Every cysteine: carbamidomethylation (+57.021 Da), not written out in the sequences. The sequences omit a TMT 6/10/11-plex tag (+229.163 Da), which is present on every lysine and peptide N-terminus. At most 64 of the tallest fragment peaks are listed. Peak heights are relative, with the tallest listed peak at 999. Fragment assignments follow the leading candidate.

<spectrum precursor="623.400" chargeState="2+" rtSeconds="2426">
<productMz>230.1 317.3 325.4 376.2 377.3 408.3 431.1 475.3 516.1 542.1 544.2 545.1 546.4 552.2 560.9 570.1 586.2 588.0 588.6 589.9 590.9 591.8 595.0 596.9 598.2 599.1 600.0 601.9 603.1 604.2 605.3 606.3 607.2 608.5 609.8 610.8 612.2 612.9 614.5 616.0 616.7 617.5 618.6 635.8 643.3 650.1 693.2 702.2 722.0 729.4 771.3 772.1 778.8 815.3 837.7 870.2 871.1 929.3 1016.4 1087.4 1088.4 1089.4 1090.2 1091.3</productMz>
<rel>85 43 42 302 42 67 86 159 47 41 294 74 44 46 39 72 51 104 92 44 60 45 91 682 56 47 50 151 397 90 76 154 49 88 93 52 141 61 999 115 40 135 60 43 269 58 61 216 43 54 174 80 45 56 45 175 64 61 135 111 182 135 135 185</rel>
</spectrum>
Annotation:
* 614.5 = precursor-H2O++
* 603.1 = y3
* 376.2 = y1
* 544.2 = b3
* 643.3 = b4
* 702.2 = y4
* 870.2 = b6
* 771.3 = b5
* 475.3 = y2
* 604.2 = y3 M+1
* 431.1 = b2
* 772.1 = b5 M+1
* 545.1 = b3 M+1
* 408.3 = y5++
* 871.1 = b6 M+1
* 929.3 = y6
* 586.2 = y3-NH3
* 516.1 = a3
* 317.3 = b1
* 377.3 = y1 M+1
ID: SNLVQVK, probability 0.99
Modifications: only the fixed ones
Chemical formula: C50[13C]8H102N12[15N]2O15
Calculated mass: 1244.7858 Da
Share of listed intensity explained: 47%
Source protein: Zinc finger and BTB domain-containing protein 18 (Zbtb18, Q9WUK6)
Location: 267-273
Taxon: Mus musculus

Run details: The biological material was derived from Mus musculus. The digest was prepared with trypsin. Fragmentation was carried out by CID. The fragment scans are low resolution (about ±0.5 m/z).